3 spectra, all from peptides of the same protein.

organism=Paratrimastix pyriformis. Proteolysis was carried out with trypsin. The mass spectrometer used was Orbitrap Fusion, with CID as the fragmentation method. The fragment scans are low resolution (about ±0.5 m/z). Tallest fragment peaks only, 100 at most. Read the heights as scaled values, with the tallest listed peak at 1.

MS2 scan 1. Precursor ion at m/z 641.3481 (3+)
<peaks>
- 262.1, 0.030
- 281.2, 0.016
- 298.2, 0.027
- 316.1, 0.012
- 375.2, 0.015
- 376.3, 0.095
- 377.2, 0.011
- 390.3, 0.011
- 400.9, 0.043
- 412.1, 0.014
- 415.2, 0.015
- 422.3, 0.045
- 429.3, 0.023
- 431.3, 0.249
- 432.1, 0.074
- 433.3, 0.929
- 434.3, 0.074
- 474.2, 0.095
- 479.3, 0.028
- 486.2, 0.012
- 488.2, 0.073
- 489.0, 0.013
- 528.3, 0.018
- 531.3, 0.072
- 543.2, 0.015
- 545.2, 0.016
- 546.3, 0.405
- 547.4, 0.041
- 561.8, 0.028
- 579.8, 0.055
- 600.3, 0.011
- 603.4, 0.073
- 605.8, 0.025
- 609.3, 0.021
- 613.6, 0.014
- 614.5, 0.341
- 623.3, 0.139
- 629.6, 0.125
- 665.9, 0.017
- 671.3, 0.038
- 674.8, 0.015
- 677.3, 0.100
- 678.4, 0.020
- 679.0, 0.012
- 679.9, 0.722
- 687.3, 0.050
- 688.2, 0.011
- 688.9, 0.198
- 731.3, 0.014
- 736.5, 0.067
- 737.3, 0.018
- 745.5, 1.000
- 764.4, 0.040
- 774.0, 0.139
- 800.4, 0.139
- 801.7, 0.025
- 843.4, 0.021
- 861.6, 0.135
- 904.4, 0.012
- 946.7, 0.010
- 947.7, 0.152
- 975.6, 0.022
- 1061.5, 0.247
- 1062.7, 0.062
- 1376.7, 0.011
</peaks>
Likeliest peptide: (tmt)-C(cam)PEALFNPSMIGK(tmt) (prob. 0.99)
Peaks accounted for:
* 376.3 = y1
* 377.2 = y1 M+1
* 422.3 = y6-H2O++
* 431.3 = y6++
* 433.3 = y2
* 434.3 = y2 M+1
* 474.2 = b6++
* 479.3 = y7-H2O++
* 488.2 = y7++
* 531.3 = b7++
* 546.3 = y3
* 547.4 = y3 M+1
* 561.8 = y8++
* 579.8 = b8++
* 609.3 = y9-H2O++
* 614.5 = b9-H2O++
* 623.3 = b9++
* 677.3 = y4
* 678.4 = y4 M+1
* 679.9 = b10-H2O++
* 687.3 = b4
* 688.2 = b4 M+1
* 688.9 = b10++
* 736.5 = b11-H2O++
* 745.5 = b11++
* 764.4 = y5
* 774.0 = b12++
* 800.4 = b5
* 843.4 = y6-H2O
* 861.6 = y6
* 975.6 = y7
* 1061.5 = b7

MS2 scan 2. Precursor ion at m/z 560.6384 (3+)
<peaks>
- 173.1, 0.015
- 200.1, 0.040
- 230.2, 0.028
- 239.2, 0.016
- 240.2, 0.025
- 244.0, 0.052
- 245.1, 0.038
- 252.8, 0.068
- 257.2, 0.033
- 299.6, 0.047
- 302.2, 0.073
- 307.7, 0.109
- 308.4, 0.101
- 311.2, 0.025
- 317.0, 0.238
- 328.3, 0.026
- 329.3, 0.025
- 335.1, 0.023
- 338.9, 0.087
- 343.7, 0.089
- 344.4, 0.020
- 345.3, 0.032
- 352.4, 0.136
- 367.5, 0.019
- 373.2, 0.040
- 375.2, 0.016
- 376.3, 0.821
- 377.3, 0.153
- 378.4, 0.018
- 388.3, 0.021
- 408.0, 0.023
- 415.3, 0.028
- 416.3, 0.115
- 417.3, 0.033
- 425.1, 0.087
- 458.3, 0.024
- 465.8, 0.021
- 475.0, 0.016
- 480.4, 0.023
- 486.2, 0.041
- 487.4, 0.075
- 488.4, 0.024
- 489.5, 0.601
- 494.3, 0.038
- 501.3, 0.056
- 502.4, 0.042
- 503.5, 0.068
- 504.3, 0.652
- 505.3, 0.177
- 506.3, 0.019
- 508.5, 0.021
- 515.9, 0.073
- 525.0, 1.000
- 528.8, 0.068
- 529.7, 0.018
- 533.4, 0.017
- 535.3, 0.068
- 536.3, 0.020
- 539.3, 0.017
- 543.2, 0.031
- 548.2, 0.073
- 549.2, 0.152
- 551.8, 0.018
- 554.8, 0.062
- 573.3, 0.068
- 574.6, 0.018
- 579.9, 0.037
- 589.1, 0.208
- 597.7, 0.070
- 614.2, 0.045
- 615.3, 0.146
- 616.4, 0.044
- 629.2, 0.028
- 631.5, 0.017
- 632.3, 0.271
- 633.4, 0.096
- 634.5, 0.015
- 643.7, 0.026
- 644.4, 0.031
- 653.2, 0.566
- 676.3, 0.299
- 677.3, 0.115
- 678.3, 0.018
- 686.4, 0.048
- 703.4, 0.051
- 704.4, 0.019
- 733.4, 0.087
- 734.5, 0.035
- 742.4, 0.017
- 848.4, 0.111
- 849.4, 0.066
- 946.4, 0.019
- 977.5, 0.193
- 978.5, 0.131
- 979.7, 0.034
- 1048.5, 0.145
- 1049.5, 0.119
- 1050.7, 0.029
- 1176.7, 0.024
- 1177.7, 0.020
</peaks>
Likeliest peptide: (tmt)-DAFIGDEAQQK(tmt) (prob. 0.99)
Peaks accounted for:
* 317.0 = y3++
* 338.9 = b4++
* 345.3 = b1
* 352.4 = y4++
* 376.3 = y1
* 377.3 = y1 M+1
* 388.3 = a2
* 416.3 = b2
* 417.3 = b2 M+1
* 425.1 = b6++
* 489.5 = b7++
* 504.3 = y2
* 505.3 = y2 M+1
* 525.0 = b8++
* 535.3 = a3
* 589.1 = b9++
* 615.3 = y3-NH3
* 616.4 = y3-NH3 M+1
* 632.3 = y3
* 633.4 = y3 M+1
* 653.2 = b10++
* 676.3 = b4
* 677.3 = b4 M+1
* 686.4 = y4-NH3
* 703.4 = y4
* 704.4 = y4 M+1
* 733.4 = b5
* 734.5 = b5 M+1
* 848.4 = b6
* 849.4 = b6 M+1
* 977.5 = b7
* 978.5 = b7 M+1
* 1048.5 = b8
* 1049.5 = b8 M+1
* 1176.7 = b9
* 1177.7 = b9 M+1

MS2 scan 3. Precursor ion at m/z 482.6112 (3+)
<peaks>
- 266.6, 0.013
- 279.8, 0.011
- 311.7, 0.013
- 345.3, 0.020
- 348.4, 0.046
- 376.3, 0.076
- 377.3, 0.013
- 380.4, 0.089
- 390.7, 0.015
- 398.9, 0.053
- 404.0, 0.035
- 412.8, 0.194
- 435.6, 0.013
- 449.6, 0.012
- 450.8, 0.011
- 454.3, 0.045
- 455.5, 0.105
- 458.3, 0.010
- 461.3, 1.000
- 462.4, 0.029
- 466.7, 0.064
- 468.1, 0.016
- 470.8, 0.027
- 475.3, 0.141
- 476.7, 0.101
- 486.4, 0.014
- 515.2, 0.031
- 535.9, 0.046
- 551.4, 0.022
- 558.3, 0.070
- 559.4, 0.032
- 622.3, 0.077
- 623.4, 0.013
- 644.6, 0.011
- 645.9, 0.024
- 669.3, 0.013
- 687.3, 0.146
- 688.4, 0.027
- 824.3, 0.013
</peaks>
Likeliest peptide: (tmt)-DLTQHM(ox)VK(tmt) (prob. 0.99)
Peaks accounted for:
* 345.3 = b1
* 376.3 = y1
* 377.3 = y1 M+1
* 380.4 = y4++
* 412.8 = b5++
* 475.3 = y2
* 476.7 = precursor-H2O+++
* 535.9 = b7++
* 551.4 = y7++
* 622.3 = y3
* 623.4 = y3 M+1
* 687.3 = b4
* 688.4 = b4 M+1

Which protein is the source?
Actin 2 (PAPYR_5869, A0ABQ8UGT6).

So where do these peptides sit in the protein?
DAFIGDEAQQK (138-148), DLTQHMVK (271-278), CPEALFNPSMIGK (344-356).

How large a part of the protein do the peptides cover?
7% of the sequence (32 out of 462 residues).